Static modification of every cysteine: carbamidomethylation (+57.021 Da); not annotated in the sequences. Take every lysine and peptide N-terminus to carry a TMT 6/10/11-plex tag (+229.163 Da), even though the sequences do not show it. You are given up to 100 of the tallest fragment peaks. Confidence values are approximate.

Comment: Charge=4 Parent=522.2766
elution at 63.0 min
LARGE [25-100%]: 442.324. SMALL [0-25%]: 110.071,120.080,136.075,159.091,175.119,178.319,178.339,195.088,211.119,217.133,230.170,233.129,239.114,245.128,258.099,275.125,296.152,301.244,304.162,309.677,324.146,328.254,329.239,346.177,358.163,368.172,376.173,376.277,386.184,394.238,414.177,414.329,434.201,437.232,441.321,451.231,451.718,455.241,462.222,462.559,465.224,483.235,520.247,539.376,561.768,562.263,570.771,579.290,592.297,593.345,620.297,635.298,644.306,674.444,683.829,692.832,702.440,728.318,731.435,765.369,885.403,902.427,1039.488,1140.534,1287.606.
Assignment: VLPYPFTHHWQFER (99%)
Modified residues: only the fixed ones; Formula: C99[13C]4H141N24[15N]O22; Monoisotopic mass: 2085.0788 Da; Backbone bonds with an ion: 13 of 13; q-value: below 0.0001; Source protein: U3 small nucleolar RNA-associated protein 14 homolog A (UTP14A, Q9BVJ6); Protein positions: 684-697; Order taken from the database: none
Annotation: 110.071 immonium H, 120.080 immonium F, 136.075 immonium Y, 159.091 immonium W, 175.119 y1, 211.119 internal-TH-CO, 217.133 internal-PF-CO, 230.170 cleaved tag, 239.114 internal-TH, 245.128 internal-PF, 275.125 internal-HH, 296.152 internal-HW-CO, 301.244 a1, 304.162 y2, 324.146 internal-HW, 329.239 b1, 346.177 internal-PFT, 358.163 internal-THH-H2O, 368.172 internal-FTH-H2O, 376.173 internal-THH, 386.184 internal-FTH, 414.329 a2, 434.201 y3-NH3, 442.324 b2, 451.231 y3, 451.718 y6++, 462.222 y10+++, 462.559 y10+++ iso1, 483.235 internal-PFTH, 520.247 y7++, 539.376 b3, 561.768 y8-H2O++, 562.263 y4-NH3, 570.771 y8++, 579.290 y4, 620.297 internal-PFTHH, 635.298 y9-H2O++, 644.306 y9++, 674.444 a4, 683.829 y10-H2O++, 692.832 y10++, 702.440 b4, 765.369 y5, 885.403 y6-NH3, 902.427 y6, 1039.488 y7, 1140.534 y8, 1287.606 y9

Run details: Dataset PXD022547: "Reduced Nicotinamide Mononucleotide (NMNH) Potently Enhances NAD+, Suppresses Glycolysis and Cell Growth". Origin (species): Homo sapiens. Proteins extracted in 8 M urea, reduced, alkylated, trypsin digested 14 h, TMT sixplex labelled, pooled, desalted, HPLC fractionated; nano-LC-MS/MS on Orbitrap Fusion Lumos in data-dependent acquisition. Digested with trypsin. Instrument = Orbitrap Fusion Lumos; fragmentation = HCD.